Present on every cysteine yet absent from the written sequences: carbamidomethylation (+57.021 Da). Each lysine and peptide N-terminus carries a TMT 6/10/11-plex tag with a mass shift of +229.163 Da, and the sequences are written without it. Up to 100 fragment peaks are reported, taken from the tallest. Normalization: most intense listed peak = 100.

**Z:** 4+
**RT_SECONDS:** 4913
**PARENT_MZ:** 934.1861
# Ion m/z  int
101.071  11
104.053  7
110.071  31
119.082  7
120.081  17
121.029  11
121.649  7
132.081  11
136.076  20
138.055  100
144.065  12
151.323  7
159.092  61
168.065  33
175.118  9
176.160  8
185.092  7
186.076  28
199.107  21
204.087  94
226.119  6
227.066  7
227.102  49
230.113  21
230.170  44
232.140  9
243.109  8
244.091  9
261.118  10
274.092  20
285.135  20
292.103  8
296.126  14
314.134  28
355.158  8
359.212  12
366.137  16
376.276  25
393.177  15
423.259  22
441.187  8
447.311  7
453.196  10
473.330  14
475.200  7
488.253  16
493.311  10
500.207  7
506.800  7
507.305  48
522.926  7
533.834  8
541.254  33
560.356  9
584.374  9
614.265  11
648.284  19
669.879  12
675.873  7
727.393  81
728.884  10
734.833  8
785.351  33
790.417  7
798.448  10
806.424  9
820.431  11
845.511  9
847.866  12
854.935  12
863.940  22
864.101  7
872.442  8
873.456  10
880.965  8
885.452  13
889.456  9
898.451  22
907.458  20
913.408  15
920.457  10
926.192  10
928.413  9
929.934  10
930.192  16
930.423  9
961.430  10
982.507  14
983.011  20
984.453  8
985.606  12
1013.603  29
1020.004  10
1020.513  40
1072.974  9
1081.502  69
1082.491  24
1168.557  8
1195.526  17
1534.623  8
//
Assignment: EEKPAPPMDWSSPEPESWNPAQHCQQGR
Conf.: high, 90%
Precursor mass error: -8.1 ppm; Intensity explained: 52%; Cleavages seen: 19 of 27; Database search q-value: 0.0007; Source protein: Extracellular matrix protein 1 (ECM1, A0A8I3P5P0); Species: Canis lupus; Measured neutral mass: 3732.715 Da; Stretches of unproven order: P4-A5, P6-M8, P13-E14, P15-E16, S17-W18, C24-Q26
Assigned peaks:
175.118: y1
232.140: y2
648.284: y5
785.351: y6
393.177: y6(2+)
913.408: y7
984.453: y8
1081.502: y9
541.254: y9(2+)
1195.526: y10
734.833: y12(2+)
847.866: y14(2+)
359.212: b1
488.253: b2
845.511: b3
423.259: b3(2+)
1013.603: b5
507.305: b5(2+)
669.879: b8(2+)
727.393: b9(2+)
820.431: b10(2+)
863.940: b11(2+)
907.458: b12(2+)
1020.513: b14(2+)
854.935: b11-18(2+)
898.451: b12-18(2+)
1168.557: b17-17(2+)
985.606: a5
929.934: p-17(4+)
185.092: int SP
199.107: int PE-28
227.102: int PE
296.126: int SPE-18
314.134: int SPE
453.196: int PEPE
101.071: immonium Q
104.053: immonium M
110.071: immonium H
159.092: immonium W
230.170: tag ion
930.192: p-17(4+) isotope

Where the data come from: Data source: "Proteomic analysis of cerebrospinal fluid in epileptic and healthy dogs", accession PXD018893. The sample under study is from Canis lupus familiaris. Cerebrospinal fluid proteomes of healthy dogs, dogs with idiopathic epilepsy with or without antiepileptic medication, and dogs with seizures due to structural brain abnormalities were compared. Individual samples were TMT-labelled and multiplexed with a pooled internal standard. Conditions of this sample: material: cerebrospinal fluid. Proteins were digested with trypsin. Run on Q Exactive Plus.